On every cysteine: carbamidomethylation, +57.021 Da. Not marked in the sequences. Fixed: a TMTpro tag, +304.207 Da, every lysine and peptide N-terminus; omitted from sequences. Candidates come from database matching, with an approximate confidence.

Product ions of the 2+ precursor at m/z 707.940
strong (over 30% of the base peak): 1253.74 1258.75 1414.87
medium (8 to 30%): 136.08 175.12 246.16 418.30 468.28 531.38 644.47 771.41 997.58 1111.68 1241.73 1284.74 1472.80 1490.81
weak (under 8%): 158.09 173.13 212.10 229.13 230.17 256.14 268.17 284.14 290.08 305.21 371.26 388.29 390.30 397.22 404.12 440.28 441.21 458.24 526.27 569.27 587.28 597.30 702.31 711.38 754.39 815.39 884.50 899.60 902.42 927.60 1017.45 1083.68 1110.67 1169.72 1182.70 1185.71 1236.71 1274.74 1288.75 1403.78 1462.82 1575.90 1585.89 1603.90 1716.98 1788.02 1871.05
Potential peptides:
* LLLPWLEAR: 99%
PTMs: only the fixed ones; Formula: C62[13C]7H112N14[15N]2O15; Calculated monoisotopic mass: 1413.8669 Da; Intensity explained: 36%; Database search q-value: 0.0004; Order not shown by the fragments: P4-W5, L6-E7
Peaks accounted for: y1 (175.12) | y2 (246.16) | y6 (771.41) | y7 (884.50) | y8 (997.58) | b1 (418.30) | b2 (531.38) | b3 (644.47) | b5 (927.60) | b7 (1169.72) | y1-17 (158.09) | y2-17 (229.13) | y6-17 (754.39) | a1 (390.30) | a5 (899.60) | parent (1414.87) | internal-LPW (397.22) | internal-PWLE (526.27) | internal-PWLEA (597.30) | tag ion (305.21)

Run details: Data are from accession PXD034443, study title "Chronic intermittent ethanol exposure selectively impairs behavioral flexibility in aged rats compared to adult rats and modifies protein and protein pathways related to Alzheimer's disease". The sample was obtained from Rattus norvegicus. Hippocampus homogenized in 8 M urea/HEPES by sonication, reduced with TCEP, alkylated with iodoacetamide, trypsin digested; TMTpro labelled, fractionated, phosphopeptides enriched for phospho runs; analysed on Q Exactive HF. The peptides come from proteins digested with trypsin. Acquired on Q Exactive HF.